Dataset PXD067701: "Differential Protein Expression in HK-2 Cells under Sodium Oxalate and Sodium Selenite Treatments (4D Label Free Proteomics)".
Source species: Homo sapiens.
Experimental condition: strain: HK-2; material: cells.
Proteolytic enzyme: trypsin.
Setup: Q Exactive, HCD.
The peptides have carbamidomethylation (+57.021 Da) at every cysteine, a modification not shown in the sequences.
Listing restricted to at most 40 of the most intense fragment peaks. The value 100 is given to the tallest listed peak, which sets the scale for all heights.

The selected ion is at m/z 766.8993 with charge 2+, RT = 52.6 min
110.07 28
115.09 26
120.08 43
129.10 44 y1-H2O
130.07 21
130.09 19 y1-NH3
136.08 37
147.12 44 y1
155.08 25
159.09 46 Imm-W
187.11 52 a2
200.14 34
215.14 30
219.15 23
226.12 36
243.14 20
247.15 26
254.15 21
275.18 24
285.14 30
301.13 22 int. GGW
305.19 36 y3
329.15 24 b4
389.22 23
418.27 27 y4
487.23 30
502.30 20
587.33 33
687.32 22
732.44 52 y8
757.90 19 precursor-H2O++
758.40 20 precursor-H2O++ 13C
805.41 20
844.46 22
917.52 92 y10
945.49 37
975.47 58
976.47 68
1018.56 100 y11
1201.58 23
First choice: DVGGWTGQGGSILGTK, probability 0.90
Error: +13.7 ppm
Backbone bonds with an ion: 7 of 15
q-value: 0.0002
Measured neutral mass: 1531.784 Da
Cleavage: one end was not made by the enzyme